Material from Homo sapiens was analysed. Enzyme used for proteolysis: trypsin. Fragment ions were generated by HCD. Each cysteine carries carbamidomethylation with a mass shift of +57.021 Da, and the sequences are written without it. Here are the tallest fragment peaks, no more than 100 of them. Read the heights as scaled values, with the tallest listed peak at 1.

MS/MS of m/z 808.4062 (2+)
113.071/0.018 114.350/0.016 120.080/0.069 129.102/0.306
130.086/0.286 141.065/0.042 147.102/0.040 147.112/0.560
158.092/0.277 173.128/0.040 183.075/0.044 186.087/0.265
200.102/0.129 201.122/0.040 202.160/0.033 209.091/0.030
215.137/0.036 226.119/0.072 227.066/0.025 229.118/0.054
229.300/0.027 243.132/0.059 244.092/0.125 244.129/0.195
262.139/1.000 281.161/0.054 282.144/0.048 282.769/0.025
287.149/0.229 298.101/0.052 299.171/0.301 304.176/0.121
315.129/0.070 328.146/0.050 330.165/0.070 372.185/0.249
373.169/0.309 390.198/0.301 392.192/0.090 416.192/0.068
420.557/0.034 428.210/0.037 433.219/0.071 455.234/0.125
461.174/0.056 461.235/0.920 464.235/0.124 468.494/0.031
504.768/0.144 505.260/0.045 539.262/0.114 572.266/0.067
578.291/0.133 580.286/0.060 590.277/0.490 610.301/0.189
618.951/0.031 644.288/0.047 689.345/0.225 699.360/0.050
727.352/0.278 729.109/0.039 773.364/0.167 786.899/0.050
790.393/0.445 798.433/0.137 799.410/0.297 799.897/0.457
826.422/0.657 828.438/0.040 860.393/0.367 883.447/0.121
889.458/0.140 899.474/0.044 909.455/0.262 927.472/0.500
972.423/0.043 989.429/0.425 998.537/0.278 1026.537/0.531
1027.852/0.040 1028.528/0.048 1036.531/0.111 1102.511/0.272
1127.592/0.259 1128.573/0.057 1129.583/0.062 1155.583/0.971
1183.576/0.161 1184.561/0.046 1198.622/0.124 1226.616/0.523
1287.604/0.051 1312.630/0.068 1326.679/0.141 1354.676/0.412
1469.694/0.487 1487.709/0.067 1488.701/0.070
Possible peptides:
  FREFFVTVEAQDK, 99%
Mass error: -3.9 ppm; Share of listed intensity explained: 77%; Bonds covered: 11 of 12; Protein match: Protocadherin alpha-C2 (PCDHAC2, Q9Y5I4); Position in protein: 542-554; Protein's organism: Homo sapiens; Observed mass: 1614.798 Da; Order not shown by the fragments: F1-R2
Annotated peaks: 147.112 [y1]; 262.139 [y2]; 390.198 [y3]; 461.235 [y4]; 590.277 [y5]; 689.345 [y6]; 790.393 [y7]; 889.458 [y8]; 1036.531 [y9]; 1312.630 [y11]; 304.176 [b2]; 433.219 [b3]; 580.286 [b4]; 727.352 [b5]; 826.422 [b6]; 927.472 [b7]; 464.235 [b7++]; 1026.537 [b8]; 1155.583 [b9]; 578.291 [b9++]; 1226.616 [b10]; 1354.676 [b11]; 1469.694 [b12]; 129.102 [y1-H2O]; 130.086 [y1-NH3]; 244.129 [y2-H2O]; 372.185 [y3-H2O]; 373.169 [y3-NH3]; 572.266 [y5-H2O]; 773.364 [y7-NH3]; 287.149 [b2-NH3]; 416.192 [b3-NH3]; 909.455 [b7-H2O]; 455.234 [b7-H2O++]; 504.768 [b8-H2O++]; 505.260 [b8-NH3++]; 699.360 [a5]; 899.474 [a7]; 998.537 [a8]; 1127.592 [a9]; 1198.622 [a10]; 1326.679 [a11]; 799.410 [precursor-H2O++]; 799.897 [precursor-NH3++]; 173.128 [int. VT-CO]; 200.102 [int. AQ]; 201.122 [int. VT]; 229.118 [int. VE]; 244.092 [int. QD]; 315.129 [int. AQD]; 330.165 [int. TVE]; 428.210 [int. VEAQ]; 120.080 [imm(F)]